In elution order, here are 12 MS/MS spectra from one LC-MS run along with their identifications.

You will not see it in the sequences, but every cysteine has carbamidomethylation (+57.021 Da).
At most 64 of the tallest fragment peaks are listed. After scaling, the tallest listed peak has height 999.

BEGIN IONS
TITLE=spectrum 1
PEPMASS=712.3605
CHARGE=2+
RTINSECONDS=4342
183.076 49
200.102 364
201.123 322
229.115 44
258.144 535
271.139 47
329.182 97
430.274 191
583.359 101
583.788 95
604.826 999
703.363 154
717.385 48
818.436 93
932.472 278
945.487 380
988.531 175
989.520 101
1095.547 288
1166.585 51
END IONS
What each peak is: 258.144 b3, 1095.547 y9, 932.472 y8, 703.363 p-H2O 2+, 329.182 b4, 583.788 y10 2+, 818.436 y7, 1166.585 y10
Top candidate: SGLAYNASLREDK
Estimated confidence: very likely, 90%
Other candidates: none close
PTMs: none; Intensity explained: 36%

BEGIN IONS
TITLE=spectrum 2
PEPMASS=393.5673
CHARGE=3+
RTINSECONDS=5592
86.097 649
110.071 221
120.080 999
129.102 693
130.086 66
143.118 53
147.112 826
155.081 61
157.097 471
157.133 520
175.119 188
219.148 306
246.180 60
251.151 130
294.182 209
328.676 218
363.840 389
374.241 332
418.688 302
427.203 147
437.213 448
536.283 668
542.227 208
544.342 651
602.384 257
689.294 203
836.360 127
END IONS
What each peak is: 147.112 y1, 129.102 y1-H2O, 536.283 b5, 544.342 y6, 86.097 immonium L/I, 157.097 VG internal, 437.213 b4, 374.241 y4, 110.071 immonium H, 251.151 b2, 130.086 y1-NH3, 246.180 y2
Top candidate: HIGEVVGIGAVK
Estimated confidence: near certain, 99%
Other candidates: none close
PTMs: none; Intensity explained: 55%

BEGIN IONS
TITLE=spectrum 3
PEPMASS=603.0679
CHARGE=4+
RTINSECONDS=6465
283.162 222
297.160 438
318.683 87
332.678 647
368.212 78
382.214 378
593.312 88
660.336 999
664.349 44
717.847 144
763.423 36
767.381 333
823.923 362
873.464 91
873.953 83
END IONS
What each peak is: 660.336 y11 2+, 332.678 b6 2+, 297.160 b5 2+, 382.214 b7 2+, 823.923 y14 2+, 767.381 y13 2+, 717.847 y12 2+, 873.464 y15 2+, 593.312 b5, 664.349 b6, 763.423 b7
Top candidate: GRLEHAVIVDPVRQEEFTASR
Estimated confidence: very likely, 85%
Other candidates: GRLEHAVVLDPVRQEEFTASR (long shot, 5%)
Different peptides fit this precursor.
PTMs: none; Intensity explained: 88%

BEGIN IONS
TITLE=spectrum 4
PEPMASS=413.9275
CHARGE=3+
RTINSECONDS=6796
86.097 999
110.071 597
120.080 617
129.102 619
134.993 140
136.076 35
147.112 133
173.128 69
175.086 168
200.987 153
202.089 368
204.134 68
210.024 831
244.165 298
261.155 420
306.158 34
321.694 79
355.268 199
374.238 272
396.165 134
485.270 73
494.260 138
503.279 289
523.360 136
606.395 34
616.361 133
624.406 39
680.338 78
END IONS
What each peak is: 86.097 immonium L/I, 129.102 y1-H2O, 261.155 y3, 503.279 y5, 374.238 y4, 355.268 b3, 523.360 b5, 147.112 y1, 616.361 y6, 485.270 y5-H2O, 204.134 y2, 624.406 b6, 606.395 b6-H2O
Top candidate: KIIPATLELGGK
Estimated confidence: very likely, 85%
Other candidates: KLIPATLELGGK (long shot, 15%)
The sequence fits with Ile and with Leu.
PTMs: none; Intensity explained: 48%

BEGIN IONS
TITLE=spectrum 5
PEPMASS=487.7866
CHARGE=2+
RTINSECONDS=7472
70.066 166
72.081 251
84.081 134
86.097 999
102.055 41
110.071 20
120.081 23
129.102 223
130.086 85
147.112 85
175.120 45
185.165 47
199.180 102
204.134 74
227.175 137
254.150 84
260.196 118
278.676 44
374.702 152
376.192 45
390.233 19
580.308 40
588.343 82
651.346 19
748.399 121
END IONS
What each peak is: 86.097 immonium L/I, 70.066 immonium P, 374.702 y6 2+, 227.175 b2, 748.399 y6, 199.180 a2, 175.120 y1, 102.055 immonium E, 580.308 y4, 651.346 y5
Top candidate: LLPAYLER
Estimated confidence: near certain, 98%
Other candidates: none close
PTMs: none; Intensity explained: 58%

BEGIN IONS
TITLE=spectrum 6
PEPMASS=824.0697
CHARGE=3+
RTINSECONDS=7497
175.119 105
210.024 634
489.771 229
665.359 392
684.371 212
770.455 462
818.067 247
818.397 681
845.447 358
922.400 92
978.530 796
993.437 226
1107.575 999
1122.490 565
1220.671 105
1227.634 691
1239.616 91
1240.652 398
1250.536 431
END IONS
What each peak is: 1107.575 y9, 978.530 y8, 818.397 p-NH3 3+, 1122.490 b9, 1250.536 b10, 665.359 y5, 818.067 p-H2O 3+, 489.771 y8 2+, 993.437 b8, 1220.671 y10, 175.119 y1, 922.400 b7
Top candidate: ELCREYAAEQIEGQKTEFIR
Estimated confidence: very likely, 90%
Other candidates: none close
PTMs: only the fixed ones; Intensity explained: 63%

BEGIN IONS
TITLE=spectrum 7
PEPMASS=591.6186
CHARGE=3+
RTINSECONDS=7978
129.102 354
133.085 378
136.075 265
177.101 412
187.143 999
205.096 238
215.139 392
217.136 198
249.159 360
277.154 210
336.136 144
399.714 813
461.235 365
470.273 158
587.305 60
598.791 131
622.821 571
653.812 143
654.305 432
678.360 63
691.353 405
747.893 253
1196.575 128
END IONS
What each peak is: 654.305 y13-NH3 2+, 177.101 a2, 129.102 y1-H2O, 205.096 b2, 336.136 b3, 653.812 y13-H2O 2+, 598.791 y12 2+, 1196.575 y12, 678.360 y6
Top candidate: GFMIQGGGFEAGMSQKK
Estimated confidence: very likely, 90%
Other candidates: none close
PTMs: none; Intensity explained: 27%

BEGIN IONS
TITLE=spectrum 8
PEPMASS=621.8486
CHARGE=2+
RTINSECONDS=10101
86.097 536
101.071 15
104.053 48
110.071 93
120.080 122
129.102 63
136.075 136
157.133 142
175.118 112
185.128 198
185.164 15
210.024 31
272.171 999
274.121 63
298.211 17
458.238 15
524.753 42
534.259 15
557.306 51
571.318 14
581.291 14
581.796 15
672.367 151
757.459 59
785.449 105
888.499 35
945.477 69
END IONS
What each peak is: 272.171 y2, 86.097 immonium L/I, 185.128 b2, 672.367 b6, 157.133 a2, 175.118 y1, 785.449 y7, 945.477 y8, 274.121 LC internal, 298.211 b3, 458.238 b4, 571.318 b5
Top candidate: LALCLTAIDPR
Estimated confidence: near certain, 99%
Other candidates: none close
PTMs: only the fixed ones; Intensity explained: 76%

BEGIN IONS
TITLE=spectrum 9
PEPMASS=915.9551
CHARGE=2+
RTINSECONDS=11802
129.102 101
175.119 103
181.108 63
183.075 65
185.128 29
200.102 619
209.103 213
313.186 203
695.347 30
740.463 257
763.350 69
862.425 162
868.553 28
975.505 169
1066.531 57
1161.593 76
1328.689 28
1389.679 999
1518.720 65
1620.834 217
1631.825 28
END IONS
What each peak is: 1389.679 y12, 200.102 b2, 313.186 b3, 975.505 y9, 862.425 y8, 175.119 y1, 1161.593 y10, 763.350 y7, 1518.720 y13, 183.075 b2-NH3, 695.347 y12 2+
Top candidate: AQLEPMWLVESESGVR
Estimated confidence: near certain, 99%
Other candidates: none close
PTMs: none; Intensity explained: 71%

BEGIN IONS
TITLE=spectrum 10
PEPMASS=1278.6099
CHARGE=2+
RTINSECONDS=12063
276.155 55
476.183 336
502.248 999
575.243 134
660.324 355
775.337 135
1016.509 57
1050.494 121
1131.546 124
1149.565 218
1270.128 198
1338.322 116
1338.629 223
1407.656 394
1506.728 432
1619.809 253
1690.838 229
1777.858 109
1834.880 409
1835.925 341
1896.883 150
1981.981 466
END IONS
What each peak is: 502.248 y4, 1981.981 y18, 1506.728 y13, 1834.880 y17, 1407.656 y12, 660.324 y6, 476.183 b4, 1619.809 y14, 1690.838 y15, 1149.565 b11, 1896.883 b17, 775.337 y7, 575.243 b5, 1131.546 y10, 1050.494 b10, 1777.858 y16, 1016.509 y9, 276.155 y2
Top candidate: VCSEVFGSAIVEFDKIDSAPEEK
Estimated confidence: near certain, 99%
Other candidates: none close
PTMs: only the fixed ones; Intensity explained: 85%

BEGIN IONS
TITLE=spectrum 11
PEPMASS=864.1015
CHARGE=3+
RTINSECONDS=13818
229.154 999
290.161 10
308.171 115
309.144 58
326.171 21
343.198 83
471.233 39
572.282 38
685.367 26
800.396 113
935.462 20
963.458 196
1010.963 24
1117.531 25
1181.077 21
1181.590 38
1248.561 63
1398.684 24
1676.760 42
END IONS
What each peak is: 229.154 y2, 963.458 b8, 308.171 b3, 800.396 b7, 343.198 y3, 1248.561 b11, 1676.760 b15, 471.233 b4, 572.282 b5, 685.367 b6, 1117.531 b10, 1010.963 b18 2+, 326.171 y3-NH3, 1181.077 b21 2+, 935.462 a8, 290.161 b3-H2O
Top candidate: GLHYTLDYPGMLDEAKDTILNPL as its M+1 isotope
Estimated confidence: very likely, 90%
Other candidates: none close
PTMs: none; Intensity explained: 94%

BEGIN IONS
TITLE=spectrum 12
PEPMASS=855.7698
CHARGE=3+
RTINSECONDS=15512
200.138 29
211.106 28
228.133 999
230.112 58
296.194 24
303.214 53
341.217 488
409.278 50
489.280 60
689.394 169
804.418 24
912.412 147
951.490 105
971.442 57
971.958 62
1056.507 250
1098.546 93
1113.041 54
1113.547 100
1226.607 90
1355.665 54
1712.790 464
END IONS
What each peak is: 228.133 b2, 341.217 b3, 1712.790 y14, 1056.507 y18 2+, 689.394 y6, 912.412 y15-NH3 2+, 951.490 y8, 1113.547 y19 2+ M+1, 1098.546 y9, 1226.607 y10, 489.280 y4, 230.112 TQ internal, 971.442 y16 2+, 1113.041 y19 2+, 1355.665 y11, 303.214 y2, 200.138 a2, 211.106 b2-NH3, 804.418 y7
Top candidate: INLLGLTQPEMEQFFDSIGEKR
Estimated confidence: near certain, 99%
Other candidates: none close
PTMs: none; Intensity explained: 96%

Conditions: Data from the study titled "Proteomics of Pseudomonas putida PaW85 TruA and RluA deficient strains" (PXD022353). The biological source of the sample is Pseudomonas putida KT2440. Sample details: strain: PaW85 (KT2440 isogenic); material: whole cells; genotype: rluA deletion; medium: M9 glucose + casamino acids; time: mid-log phase. Digestion enzyme: trypsin. Data acquired on LTQ Orbitrap XL.